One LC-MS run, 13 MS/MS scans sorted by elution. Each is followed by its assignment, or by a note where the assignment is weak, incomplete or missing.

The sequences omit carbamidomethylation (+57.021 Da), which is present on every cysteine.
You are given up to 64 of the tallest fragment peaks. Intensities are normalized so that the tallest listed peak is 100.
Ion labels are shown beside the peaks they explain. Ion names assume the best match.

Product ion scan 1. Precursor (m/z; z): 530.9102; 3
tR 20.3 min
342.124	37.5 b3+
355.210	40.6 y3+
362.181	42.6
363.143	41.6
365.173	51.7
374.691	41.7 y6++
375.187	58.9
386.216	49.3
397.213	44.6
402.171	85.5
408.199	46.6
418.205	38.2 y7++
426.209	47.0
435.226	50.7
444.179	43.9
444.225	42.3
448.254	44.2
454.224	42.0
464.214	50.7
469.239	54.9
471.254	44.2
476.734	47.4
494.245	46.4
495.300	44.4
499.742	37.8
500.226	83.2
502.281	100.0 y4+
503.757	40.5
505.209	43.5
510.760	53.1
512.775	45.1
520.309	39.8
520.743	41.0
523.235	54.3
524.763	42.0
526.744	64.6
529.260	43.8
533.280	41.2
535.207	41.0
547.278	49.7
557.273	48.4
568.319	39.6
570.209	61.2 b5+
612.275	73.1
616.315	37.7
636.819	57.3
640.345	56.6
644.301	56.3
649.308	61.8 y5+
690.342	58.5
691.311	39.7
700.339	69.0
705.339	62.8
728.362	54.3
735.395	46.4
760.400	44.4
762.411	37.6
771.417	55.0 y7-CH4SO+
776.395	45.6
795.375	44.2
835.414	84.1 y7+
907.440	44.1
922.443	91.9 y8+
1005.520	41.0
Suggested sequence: GHM[Oxidation]NNVSSVM[Oxidation]FHAK
Estimated confidence: secure
Chemical formula: C66H103N21O21S2; Precursor mass error: +0.6 ppm; Order not shown by the fragments: G1-M3, H12-K14

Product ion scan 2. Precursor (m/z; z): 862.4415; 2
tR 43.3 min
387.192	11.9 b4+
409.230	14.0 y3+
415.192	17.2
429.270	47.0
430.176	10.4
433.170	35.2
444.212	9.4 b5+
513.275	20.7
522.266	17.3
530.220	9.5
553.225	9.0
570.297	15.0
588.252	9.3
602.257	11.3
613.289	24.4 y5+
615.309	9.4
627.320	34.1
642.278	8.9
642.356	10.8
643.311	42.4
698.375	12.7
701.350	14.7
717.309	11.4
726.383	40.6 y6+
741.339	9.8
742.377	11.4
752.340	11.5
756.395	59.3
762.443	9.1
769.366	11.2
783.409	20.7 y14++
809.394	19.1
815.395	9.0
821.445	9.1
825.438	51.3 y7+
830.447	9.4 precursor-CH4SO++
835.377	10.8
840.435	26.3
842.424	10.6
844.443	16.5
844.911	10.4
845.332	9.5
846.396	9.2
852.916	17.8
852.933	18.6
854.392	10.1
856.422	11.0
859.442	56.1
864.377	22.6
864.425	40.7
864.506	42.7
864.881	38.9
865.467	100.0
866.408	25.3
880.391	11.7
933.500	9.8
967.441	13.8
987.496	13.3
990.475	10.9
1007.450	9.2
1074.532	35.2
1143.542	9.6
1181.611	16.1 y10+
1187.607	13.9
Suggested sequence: SADLGVENIVIGM[Oxidation]PHR
Estimated confidence: probable
Chemical formula: C73H122N22O24S; Precursor mass error: -2.2 ppm; Order not shown by the fragments: S1-A2, D3-L4, E7-I9, G12-M13, P14-R16

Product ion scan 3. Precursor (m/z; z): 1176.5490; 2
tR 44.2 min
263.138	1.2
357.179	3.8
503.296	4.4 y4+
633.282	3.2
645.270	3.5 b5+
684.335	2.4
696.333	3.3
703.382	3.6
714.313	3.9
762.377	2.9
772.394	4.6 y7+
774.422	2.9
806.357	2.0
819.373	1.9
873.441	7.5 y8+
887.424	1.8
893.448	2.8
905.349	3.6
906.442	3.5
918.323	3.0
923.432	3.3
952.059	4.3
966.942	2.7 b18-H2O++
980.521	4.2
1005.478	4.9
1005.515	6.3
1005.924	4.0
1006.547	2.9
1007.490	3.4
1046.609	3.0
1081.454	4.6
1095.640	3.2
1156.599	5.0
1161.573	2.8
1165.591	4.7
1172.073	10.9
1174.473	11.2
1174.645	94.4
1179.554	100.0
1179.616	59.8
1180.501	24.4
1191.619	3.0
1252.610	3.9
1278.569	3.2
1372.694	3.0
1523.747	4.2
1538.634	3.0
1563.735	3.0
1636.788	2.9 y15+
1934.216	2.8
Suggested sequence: YSAWHADTETGFITPGDTQVR
Estimated confidence: probable
Chemical formula: C104H150N28O35; Precursor mass error: +0.7 ppm; Order not shown by the fragments: Y1-H5, D7-I13, P15-D17, T18-R21

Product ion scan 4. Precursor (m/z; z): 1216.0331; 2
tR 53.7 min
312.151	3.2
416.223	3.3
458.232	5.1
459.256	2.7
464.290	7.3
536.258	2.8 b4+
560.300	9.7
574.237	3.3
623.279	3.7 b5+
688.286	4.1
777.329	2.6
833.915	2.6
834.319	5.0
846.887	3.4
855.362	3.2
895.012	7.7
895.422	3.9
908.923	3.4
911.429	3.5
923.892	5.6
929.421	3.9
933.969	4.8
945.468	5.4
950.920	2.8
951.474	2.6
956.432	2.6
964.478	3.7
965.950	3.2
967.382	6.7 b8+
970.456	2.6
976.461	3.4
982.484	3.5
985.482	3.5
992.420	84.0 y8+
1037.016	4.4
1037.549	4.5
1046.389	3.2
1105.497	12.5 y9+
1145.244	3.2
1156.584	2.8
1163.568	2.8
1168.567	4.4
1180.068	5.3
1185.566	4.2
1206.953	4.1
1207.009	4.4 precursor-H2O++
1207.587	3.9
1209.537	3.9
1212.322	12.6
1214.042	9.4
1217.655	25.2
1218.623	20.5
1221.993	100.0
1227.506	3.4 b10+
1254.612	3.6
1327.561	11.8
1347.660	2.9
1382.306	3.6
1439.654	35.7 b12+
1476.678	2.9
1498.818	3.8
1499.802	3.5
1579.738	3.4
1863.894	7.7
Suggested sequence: YLQMSDDNPYVIPDM[Oxidation]EPTMR
Estimated confidence: favoured
Runners-up: YLQMSDDNPYVIPDMEPTM[Oxidation]R - outside chance

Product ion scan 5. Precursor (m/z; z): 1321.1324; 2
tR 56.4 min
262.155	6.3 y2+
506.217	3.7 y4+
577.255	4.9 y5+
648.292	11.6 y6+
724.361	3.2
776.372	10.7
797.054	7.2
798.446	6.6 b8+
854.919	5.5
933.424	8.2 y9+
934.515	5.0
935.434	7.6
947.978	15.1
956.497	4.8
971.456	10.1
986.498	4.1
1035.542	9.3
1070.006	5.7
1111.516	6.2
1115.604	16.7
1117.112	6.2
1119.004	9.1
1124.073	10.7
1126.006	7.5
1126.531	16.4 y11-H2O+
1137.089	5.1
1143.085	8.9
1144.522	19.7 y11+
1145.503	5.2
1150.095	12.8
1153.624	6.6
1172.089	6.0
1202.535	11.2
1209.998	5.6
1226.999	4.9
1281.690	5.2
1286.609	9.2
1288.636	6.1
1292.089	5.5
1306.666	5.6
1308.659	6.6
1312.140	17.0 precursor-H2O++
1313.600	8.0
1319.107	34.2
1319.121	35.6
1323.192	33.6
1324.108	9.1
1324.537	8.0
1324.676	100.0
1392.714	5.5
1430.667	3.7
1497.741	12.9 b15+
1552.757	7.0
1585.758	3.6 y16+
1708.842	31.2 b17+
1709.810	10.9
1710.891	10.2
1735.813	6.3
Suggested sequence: SDAALLNLEEGSSPIPNPSTAAEDSR
Estimated confidence: probable
Chemical formula: C109H177N31O45; Precursor mass error: -0.5 ppm; Order not shown by the fragments: S1-L8, G11-I15, P16-N17, P18-T20, E23-D24, S25-R26

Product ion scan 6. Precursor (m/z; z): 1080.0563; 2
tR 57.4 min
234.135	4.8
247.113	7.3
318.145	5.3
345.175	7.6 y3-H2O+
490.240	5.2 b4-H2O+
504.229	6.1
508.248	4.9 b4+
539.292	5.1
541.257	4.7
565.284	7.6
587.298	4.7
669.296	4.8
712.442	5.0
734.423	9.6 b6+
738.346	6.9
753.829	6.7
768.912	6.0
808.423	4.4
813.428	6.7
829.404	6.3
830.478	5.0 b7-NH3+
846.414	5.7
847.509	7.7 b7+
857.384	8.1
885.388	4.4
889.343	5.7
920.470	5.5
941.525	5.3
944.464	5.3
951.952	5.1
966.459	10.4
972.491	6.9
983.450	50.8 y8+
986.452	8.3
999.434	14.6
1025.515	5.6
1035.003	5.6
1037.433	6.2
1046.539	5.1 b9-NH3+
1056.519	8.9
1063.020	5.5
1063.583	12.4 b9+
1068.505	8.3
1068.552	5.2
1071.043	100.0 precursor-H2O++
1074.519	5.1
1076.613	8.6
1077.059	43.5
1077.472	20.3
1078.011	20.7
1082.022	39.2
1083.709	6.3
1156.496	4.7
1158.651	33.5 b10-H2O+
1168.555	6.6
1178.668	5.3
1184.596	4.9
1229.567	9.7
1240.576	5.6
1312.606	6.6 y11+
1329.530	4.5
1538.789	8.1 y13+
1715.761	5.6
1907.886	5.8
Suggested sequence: QHLEILLESIPTM[Oxidation]FQESK
Estimated confidence: probable
Chemical formula: C96H155N23O31S; Precursor mass error: +0.0 ppm; Order not shown by the fragments: Q1-E4, E8-S9, P11-K18

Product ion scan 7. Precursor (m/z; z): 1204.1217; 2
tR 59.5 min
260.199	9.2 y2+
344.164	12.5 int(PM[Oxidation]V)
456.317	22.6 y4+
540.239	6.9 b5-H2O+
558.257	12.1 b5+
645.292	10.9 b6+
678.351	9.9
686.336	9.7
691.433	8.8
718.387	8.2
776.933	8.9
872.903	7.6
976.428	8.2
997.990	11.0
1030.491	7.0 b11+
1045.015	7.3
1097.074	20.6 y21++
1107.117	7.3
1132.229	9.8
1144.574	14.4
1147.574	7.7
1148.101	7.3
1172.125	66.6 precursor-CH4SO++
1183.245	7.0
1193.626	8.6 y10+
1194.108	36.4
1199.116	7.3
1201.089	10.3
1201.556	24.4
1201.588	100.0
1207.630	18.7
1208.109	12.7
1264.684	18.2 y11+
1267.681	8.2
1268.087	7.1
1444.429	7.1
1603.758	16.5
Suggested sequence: [Acetyl]-ATPM[Oxidation]VSSAGGLLAM[Oxidation]LNEPHPVLK
Estimated confidence: probable
Chemical formula: C105H175N27O33S2; Precursor mass error: +0.1 ppm; Order not shown by the fragments: A1-T2, P3-V5, S7-L11, M14-H19, P20-V21, L22-K23

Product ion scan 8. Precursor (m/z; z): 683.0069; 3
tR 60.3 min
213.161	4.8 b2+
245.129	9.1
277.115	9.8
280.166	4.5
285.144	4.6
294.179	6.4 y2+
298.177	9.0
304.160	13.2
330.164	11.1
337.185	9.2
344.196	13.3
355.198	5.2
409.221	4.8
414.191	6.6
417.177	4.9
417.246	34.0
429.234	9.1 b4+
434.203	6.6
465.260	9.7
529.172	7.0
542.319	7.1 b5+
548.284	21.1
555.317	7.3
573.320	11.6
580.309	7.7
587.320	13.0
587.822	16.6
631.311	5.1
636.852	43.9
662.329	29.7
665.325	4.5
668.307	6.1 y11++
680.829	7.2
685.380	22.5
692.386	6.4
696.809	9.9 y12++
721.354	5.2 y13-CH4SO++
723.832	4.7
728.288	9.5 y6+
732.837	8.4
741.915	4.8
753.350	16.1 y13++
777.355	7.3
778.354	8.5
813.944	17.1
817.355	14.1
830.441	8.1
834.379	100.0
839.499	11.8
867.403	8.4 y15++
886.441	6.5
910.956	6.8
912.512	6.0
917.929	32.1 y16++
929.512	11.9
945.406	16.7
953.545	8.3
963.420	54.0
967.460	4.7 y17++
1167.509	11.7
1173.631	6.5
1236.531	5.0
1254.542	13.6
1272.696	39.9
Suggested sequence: IVTDILGLEDHLGDM[Oxidation]DFK
Estimated confidence: probable
Chemical formula: C90H143N21O31S; Precursor mass error: +0.4 ppm; Order not shown by the fragments: L8-L12, G13-D16, F17-K18

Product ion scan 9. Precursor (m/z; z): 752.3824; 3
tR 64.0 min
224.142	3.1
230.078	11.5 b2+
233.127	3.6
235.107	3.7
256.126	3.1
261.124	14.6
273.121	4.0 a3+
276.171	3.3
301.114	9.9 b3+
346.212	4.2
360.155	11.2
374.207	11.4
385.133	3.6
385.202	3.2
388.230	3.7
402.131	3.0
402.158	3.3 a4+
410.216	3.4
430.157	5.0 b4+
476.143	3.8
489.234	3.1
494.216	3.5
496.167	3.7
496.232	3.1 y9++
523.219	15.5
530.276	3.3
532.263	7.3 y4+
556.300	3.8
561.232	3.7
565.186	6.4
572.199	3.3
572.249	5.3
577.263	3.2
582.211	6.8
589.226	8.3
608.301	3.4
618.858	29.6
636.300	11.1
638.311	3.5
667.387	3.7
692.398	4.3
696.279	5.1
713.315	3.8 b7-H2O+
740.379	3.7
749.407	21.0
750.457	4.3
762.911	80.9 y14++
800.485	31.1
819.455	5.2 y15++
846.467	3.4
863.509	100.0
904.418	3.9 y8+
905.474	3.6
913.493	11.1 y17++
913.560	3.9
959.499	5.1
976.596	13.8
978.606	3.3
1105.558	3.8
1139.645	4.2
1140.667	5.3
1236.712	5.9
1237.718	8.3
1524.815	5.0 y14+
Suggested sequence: DNAETSIPPLLLSLSGDHGYR
Estimated confidence: probable
Chemical formula: C98H155N27O34; Precursor mass error: +1.1 ppm; Order not shown by the fragments: D1-N2, T5-S6, P8-L12, L14-D17, H18-R21

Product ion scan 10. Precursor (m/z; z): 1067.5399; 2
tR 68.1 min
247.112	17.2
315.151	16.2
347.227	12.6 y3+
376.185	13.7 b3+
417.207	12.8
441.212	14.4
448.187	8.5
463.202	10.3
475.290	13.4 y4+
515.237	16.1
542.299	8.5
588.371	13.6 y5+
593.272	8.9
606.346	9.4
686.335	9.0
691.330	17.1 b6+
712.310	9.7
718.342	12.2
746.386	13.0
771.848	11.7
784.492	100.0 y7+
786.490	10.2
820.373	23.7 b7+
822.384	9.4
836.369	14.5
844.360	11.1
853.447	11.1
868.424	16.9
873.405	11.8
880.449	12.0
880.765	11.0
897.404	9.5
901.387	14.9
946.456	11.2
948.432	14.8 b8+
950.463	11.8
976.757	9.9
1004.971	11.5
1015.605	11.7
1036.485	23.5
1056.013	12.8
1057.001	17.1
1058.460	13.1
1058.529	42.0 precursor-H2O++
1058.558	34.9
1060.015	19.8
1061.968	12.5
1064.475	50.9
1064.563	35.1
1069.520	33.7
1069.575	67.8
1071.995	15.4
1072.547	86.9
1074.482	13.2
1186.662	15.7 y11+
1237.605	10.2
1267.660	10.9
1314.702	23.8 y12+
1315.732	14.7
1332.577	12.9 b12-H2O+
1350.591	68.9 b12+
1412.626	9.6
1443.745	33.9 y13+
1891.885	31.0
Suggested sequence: FEVSDIEQGDMVPVLQSLK
Estimated confidence: probable
Chemical formula: C94H152N22O32S; Precursor mass error: -0.5 ppm; Order not shown by the fragments: F1-V3, S4-I6, G9-V12, P13-V14, S17-K19

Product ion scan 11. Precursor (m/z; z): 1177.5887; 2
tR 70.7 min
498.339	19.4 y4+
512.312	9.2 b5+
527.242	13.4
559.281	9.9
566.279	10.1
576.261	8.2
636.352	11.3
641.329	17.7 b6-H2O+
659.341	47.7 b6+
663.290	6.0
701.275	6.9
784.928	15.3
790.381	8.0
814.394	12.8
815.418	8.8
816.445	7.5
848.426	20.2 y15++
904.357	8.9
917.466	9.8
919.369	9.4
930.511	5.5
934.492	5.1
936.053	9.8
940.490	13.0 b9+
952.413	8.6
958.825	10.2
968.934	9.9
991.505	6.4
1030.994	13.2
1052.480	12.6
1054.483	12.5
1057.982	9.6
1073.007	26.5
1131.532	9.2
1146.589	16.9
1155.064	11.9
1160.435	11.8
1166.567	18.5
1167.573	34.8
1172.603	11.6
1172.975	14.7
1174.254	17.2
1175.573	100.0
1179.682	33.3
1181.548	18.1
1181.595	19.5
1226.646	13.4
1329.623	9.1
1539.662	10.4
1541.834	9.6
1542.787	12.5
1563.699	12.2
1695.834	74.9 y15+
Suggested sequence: TPSLLM[Oxidation]PPSPIMCGGDWPLLR
Estimated confidence: uncertain

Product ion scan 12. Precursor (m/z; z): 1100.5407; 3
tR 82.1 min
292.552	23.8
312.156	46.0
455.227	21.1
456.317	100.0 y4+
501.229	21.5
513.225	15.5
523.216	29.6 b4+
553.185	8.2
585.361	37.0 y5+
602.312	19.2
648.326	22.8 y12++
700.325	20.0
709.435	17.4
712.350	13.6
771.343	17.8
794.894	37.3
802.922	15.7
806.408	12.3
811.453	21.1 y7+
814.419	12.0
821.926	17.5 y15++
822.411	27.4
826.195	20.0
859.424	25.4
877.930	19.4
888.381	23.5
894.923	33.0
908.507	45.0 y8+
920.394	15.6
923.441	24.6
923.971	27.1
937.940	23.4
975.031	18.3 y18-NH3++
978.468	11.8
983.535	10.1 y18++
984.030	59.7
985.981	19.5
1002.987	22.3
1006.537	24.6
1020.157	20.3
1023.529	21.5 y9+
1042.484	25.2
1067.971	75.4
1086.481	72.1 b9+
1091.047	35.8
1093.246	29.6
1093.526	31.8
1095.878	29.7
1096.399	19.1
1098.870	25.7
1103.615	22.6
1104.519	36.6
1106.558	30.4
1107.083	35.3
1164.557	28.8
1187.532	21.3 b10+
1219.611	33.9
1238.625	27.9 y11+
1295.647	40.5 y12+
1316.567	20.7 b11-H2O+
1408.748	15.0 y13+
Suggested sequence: MDYLSEFTVTM[Oxidation]PILSFIGTNDPPEEPIVK
Estimated confidence: probable
Chemical formula: C150H231N31O48S2; Precursor mass error: -0.8 ppm; Order not shown by the fragments: M1-L4, S5-V9, P12-L14, S15-F16, T19-N20, P23-E24, P26-K29

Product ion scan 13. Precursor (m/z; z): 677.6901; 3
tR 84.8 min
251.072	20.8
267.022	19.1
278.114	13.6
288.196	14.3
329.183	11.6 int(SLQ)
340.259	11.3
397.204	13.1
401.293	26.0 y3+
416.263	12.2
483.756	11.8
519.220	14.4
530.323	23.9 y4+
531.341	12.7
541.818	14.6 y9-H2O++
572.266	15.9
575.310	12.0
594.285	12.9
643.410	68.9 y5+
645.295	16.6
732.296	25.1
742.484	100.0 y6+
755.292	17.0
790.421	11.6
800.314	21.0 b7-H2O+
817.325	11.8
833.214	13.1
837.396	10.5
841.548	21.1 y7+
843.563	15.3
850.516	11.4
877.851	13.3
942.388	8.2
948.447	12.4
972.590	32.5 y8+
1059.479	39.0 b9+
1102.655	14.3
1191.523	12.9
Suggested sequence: VSDWNESLQMVVLELIR
Estimated confidence: probable
Chemical formula: C90H147N23O28S; Precursor mass error: -1.1 ppm; Order not shown by the fragments: V1-Q9, L15-R17

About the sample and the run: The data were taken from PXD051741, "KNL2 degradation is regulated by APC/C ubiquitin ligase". The sample was taken from Arabidopsis thaliana. Recorded for this sample: extract: IgG bead affinity purification, in-gel tryptic digest. Digestion was done with trypsin. Data acquired on maXis.